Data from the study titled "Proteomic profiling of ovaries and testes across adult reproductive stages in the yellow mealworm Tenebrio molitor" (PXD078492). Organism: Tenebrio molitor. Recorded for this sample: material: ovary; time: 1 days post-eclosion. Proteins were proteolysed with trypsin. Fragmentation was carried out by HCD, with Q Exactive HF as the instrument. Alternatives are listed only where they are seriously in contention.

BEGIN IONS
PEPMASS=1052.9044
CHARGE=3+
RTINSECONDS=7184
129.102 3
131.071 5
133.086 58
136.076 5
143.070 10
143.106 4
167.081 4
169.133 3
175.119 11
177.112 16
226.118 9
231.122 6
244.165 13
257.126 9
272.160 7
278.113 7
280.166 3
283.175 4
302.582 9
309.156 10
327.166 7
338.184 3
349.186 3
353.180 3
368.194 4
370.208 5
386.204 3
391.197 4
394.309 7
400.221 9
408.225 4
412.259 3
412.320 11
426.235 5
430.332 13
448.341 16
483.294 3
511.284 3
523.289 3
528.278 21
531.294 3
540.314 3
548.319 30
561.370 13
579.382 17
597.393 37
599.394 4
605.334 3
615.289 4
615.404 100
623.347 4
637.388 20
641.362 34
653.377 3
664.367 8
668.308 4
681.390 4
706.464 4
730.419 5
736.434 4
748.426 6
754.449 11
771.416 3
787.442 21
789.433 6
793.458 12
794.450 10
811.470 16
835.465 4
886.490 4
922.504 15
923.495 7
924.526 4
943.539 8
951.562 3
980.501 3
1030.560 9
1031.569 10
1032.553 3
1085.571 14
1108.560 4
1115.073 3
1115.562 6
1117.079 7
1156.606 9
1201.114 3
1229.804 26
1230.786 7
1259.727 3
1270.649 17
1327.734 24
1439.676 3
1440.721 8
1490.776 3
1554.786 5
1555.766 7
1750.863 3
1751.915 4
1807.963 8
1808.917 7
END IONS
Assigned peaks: 136.08 [Y immonium]; 175.12 [y1]; 244.17 [a2]; 272.16 [b2]; 309.16 [internal PQT-H2O]; 327.17 [internal PQT]; 338.18 [y2]; 368.19 [internal GPVN]; 370.21 [internal IQQ]; 386.20 [internal QTVG]; 400.22 [b3]; 412.26 [internal QLLG]; 426.24 [internal PQTV]; 483.29 [internal IQQL]; 528.28 [b4]; 531.29 [y4-NH3]; 548.32 [y4]; 623.35 [b5-H2O]; 641.36 [b5]; 730.42 [y6-H2O]; 736.43 [b6-H2O]; 748.43 [y6]; 754.45 [b6]; 793.46 [b7-H2O]; 794.45 [b7-NH3]; 811.47 [b7]; 835.47 [y7]; 922.50 [y8]; 1085.57 [y9]; 1108.56 [y21-NH3 2+]; 1117.08 [y21 2+]; 1156.61 [y10]; 1270.65 [y11]; 1440.72 [y13]; 1554.79 [y14]; 1807.96 [y17]
Best candidate: (+57.02)-TIQQLLGIPQTVGPVNGINAYSSSLPLYR
Est. probability: 70%
Neutral mass: 3155.691 Da